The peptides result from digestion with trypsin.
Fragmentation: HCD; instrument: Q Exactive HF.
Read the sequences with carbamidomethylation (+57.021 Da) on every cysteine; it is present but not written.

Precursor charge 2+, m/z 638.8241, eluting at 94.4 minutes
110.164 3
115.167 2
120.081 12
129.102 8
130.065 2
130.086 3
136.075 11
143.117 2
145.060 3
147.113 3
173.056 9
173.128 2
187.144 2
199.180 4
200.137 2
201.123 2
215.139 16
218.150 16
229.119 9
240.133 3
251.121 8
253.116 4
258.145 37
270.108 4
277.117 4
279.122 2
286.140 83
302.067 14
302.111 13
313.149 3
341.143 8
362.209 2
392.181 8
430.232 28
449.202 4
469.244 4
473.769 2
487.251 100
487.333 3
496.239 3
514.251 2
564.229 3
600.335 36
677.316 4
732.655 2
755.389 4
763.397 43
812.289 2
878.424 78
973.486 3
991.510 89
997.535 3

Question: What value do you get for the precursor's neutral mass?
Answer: 1275.634 Da, found by subtracting 1.00728 from the m/z and multiplying the difference by 2.

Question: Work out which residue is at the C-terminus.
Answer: K = lysine.

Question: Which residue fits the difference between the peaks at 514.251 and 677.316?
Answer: The observed gap, 163.065, agrees with the residue mass of tyrosine (Y), 163.063.

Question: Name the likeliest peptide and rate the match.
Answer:
#1 DGILDYLGPDAK: 99%

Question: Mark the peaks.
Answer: 129.102 (y1-18), 130.086 (y1-17), 136.075 (Imm-Y), 145.060 (a2), 147.113 (y1), 173.056 (b2), 201.123 (y2-17), 218.150 (y2), 229.119 (LD internal), 258.145 (a3), 270.108 (GPD internal), 286.140 (b3), 341.143 (GPDA internal), 392.181 (LDY internal), 430.232 (y4), 449.202 (DYLG internal), 469.244 (y5-18), 487.251 (y5), 496.239 (b5-18), 514.251 (b5), 600.335 (y6), 677.316 (b6), 763.397 (y7), 878.424 (y8), 991.510 (y9)

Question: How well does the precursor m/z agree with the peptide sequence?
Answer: The deviation from the calculated m/z of 638.8246 is -0.8 ppm.

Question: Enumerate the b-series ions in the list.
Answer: b2, b3, b5 and b6.

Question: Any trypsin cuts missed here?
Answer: No missed sites.